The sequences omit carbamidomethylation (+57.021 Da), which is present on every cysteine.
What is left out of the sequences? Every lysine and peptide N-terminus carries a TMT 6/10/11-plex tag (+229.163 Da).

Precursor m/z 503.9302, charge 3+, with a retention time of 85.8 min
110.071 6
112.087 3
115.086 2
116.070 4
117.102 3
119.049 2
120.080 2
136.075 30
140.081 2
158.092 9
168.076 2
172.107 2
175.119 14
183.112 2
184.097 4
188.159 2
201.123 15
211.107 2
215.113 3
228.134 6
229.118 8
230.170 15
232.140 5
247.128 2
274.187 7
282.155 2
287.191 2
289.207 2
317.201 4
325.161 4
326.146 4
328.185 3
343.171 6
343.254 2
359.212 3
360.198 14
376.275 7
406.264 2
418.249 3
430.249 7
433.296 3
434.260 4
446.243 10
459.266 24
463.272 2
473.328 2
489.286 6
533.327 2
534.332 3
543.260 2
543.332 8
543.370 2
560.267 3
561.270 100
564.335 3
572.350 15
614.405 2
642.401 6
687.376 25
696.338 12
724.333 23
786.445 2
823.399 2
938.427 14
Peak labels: 175.119 [y1], 232.140 [y2], 360.198 [y3], 459.266 [y4], 572.350 [y5], 687.376 [y6], 786.445 [y7], 317.201 [b1], 446.243 [b2], 561.270 [b3], 724.333 [b4], 823.399 [b5], 938.427 [b6], 158.092 [y1-NH3], 215.113 [y2-NH3], 343.171 [y3-NH3], 543.260 [b3-H2O], 289.207 [a1], 418.249 [a2], 696.338 [a4], 201.123 [internal-DI-CO], 228.134 [internal-VQ], 229.118 [internal-DI], 328.185 [internal-VDI], 112.087 [imm. R-NH3], 136.075 [imm. Y], 230.170 [whole tag]
Best match: SEDYVDIVQGR (high)
Elemental formula: C62[13C]4H105N16[15N]O23; Precursor mass error: +0.9 ppm; Protein's organism: Homo sapiens

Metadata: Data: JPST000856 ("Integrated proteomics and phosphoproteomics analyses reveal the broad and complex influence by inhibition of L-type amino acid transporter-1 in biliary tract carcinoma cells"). Species sampled: Homo sapiens. Conditions of this sample: strain: KKU-213; material: biliary tract cancer cells; extract: whole proteome. The protease used was trypsin. What were the spectra measured on? Q Exactive.